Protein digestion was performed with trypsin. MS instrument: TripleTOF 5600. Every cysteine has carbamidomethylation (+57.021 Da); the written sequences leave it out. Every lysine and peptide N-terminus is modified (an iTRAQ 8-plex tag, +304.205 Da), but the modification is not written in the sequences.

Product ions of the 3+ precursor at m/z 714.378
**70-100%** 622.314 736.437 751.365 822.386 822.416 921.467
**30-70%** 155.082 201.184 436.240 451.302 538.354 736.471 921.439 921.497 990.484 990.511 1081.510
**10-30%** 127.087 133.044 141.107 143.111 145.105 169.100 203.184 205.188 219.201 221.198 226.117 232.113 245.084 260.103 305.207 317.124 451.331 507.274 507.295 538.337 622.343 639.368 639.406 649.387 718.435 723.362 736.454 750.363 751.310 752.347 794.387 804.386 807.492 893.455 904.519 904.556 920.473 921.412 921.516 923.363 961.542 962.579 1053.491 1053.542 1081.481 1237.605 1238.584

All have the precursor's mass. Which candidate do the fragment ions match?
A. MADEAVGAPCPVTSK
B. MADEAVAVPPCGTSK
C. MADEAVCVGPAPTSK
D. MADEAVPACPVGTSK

MADEAVCVGPAPTSK, option C.

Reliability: 99%
Marked peaks: 133.044 (Imm-C(cam)) | 507.295 (b2) | 538.354 (y2) | 622.314 (b3) | 639.406 (y3) | 718.435 (y4-18) | 736.454 (y4) | 751.365 (b4) | 804.386 (b5-18) | 807.492 (y5) | 822.386 (b5) | 904.556 (y6) | 921.467 (b6) | 1081.510 (b7) | 1237.605 (b9)